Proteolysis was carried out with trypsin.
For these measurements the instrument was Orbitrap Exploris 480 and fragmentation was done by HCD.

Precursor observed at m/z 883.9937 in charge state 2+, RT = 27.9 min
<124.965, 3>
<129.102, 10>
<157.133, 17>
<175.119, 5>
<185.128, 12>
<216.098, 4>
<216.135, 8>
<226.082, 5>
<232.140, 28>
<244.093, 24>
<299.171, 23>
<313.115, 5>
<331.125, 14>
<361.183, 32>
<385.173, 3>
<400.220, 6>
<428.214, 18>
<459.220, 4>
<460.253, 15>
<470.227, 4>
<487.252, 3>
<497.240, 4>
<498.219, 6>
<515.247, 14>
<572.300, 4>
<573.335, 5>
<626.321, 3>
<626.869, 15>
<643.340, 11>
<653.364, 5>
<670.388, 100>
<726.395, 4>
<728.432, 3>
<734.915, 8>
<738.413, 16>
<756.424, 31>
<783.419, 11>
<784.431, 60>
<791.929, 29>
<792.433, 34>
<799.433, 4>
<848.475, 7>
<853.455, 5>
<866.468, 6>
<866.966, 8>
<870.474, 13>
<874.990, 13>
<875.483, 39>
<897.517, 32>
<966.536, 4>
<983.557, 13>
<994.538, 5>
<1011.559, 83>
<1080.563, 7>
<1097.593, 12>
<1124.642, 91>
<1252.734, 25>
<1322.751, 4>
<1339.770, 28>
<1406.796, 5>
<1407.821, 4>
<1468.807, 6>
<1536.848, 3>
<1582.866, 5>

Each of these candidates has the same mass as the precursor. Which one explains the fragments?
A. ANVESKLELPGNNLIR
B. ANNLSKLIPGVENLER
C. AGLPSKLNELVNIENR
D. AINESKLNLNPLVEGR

D

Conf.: almost certain
Interpreted peaks: a2 157.133 | y1 175.119 | b2 185.128 | internal NE-CO 216.098 | internal SK 216.135 | internal NE-H2O 226.082 | y2 232.140 | internal NE 244.093 | b3 299.171 | internal NES-H2O 313.115 | internal NES 331.125 | y3 361.183 | a4 400.220 | b4 428.214 | internal NESK 459.220 | y4 460.253 | a5 487.252 | b5-H2O 497.240 | b5-NH3 498.219 | b5 515.247 | y5 573.335 | b6-NH3 626.321 | y11 2+ 626.869 | b6 643.340 | y6-NH3 653.364 | y6 670.388 | y13-NH3 2+ 726.395 | a7 728.432 | y13 2+ 734.915 | b7-H2O 738.413 | b7 756.424 | y14-NH3 2+ 783.419 | y7 784.431 | y14 2+ 791.929 | y14 2+ isotope 792.433 | y15 2+ 848.475 | b8 870.474 | precursor-H2O 2+ 874.990 | precursor-NH3 2+ 875.483 | y8 897.517 | b9-NH3 966.536 | b9 983.557 | y9-NH3 994.538 | y9 1011.559 | b10-NH3 1080.563 | b10 1097.593 | y10 1124.642 | y11 1252.734 | y12-NH3 1322.751 | y12 1339.770 | b13 1406.796 | y13 1468.807 | y14 1582.866